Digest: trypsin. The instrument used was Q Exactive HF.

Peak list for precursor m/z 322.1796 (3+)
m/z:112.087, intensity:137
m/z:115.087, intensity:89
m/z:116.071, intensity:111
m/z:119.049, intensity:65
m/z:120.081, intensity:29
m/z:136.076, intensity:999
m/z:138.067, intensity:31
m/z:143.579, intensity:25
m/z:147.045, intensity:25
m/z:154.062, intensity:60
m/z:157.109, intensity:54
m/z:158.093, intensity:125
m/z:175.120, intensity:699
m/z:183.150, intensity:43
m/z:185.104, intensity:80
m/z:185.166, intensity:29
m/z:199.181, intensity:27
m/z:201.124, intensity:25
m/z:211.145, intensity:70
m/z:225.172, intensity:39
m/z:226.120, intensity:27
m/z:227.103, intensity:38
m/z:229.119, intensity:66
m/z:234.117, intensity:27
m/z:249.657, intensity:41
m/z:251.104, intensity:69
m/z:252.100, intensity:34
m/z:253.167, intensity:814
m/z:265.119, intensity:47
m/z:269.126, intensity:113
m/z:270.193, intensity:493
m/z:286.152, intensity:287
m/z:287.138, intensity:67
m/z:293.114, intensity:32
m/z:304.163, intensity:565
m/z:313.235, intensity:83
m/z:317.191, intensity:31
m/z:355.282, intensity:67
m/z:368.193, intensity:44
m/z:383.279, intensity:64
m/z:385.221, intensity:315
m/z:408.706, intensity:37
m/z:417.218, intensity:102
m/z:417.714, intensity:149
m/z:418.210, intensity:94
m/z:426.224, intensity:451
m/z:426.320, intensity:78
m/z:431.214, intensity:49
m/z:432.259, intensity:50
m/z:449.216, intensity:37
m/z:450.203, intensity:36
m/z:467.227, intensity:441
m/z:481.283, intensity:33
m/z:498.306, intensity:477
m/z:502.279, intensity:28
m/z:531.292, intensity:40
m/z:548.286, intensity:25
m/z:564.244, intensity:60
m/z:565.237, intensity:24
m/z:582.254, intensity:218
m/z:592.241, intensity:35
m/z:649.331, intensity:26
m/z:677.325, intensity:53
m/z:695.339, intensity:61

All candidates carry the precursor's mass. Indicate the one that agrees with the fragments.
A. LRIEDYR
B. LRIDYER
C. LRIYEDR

Choice B, LRIDYER.

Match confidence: very strong
Peak assignments: 136.076 -> imm. Y | 253.167 -> b2-NH3 | 175.120 -> y1 | 304.163 -> y2 | 270.193 -> b2 | 498.306 -> b4 | 426.224 -> y6++ | 467.227 -> y3 | 385.221 -> int. RID | 286.152 -> y2-H2O | 582.254 -> y4 | 417.714 -> y6-NH3++ | 112.087 -> imm. R-NH3 | 158.093 -> y1-NH3 | 417.218 -> y6-H2O++ | 355.282 -> a3 | 287.138 -> y2-NH3 | 229.119 -> int. ID | 383.279 -> b3 | 695.339 -> y5 | 564.244 -> y4-H2O | 157.109 -> y1-H2O | 677.325 -> y5-H2O | 265.119 -> int. YE-CO | 249.657 -> b4++ | 449.216 -> y3-H2O | 450.203 -> y3-NH3 | 481.283 -> b4-NH3 | 293.114 -> int. YE | 234.117 -> y3++ | 143.579 -> y2-H2O++ | 548.286 -> int. RIDY | 201.124 -> int. ID-CO